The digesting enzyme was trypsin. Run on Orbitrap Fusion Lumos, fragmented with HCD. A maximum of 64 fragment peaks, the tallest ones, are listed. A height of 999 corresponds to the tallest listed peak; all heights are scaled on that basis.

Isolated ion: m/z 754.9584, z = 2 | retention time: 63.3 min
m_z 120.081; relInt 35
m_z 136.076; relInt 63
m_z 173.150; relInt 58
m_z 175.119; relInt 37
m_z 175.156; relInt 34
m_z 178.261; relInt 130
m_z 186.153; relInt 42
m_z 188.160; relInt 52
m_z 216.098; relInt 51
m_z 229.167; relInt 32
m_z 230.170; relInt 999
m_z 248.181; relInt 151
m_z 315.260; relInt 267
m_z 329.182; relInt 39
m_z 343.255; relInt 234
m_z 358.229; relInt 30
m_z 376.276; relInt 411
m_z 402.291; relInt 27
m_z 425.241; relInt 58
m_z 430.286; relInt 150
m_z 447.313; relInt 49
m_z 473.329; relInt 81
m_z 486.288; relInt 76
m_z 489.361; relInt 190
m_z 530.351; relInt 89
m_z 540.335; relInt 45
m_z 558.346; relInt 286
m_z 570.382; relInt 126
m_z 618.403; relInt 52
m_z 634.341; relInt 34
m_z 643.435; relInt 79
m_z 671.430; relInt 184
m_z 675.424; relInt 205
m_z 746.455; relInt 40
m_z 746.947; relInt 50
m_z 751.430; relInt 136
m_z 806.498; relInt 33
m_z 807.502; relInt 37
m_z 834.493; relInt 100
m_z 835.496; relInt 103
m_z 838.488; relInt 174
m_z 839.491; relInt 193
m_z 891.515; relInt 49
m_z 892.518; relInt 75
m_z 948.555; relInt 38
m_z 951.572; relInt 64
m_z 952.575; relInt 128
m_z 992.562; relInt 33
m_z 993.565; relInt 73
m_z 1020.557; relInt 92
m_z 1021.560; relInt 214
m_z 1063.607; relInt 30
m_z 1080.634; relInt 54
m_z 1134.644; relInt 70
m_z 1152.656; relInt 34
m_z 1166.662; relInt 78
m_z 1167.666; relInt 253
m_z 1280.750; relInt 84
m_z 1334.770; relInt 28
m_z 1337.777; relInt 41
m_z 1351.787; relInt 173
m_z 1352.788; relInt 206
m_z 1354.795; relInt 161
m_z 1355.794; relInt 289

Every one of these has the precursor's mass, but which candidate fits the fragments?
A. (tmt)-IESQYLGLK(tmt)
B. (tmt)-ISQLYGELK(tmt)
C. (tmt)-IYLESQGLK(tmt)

(B)
Series b and y, matched ions: 5 for A, 14 for B and 5 for C.

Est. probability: 99%
Assigned peaks:
* 136.076 = immonium Y
* 230.170 = cleaved tag
* 315.260 = a1
* 329.182 = int. SQL
* 343.255 = b1
* 376.276 = y1
* 402.291 = a2
* 430.286 = b2
* 489.361 = y2
* 530.351 = a3
* 540.335 = b3-H2O
* 558.346 = b3
* 618.403 = y3
* 643.435 = a4
* 671.430 = b4
* 675.424 = y4
* 806.498 = a5
* 834.493 = b5
* 835.496 = b5 13C
* 838.488 = y5
* 891.515 = b6
* 951.572 = y6
* 992.562 = a7
* 1020.557 = b7
* 1166.662 = y8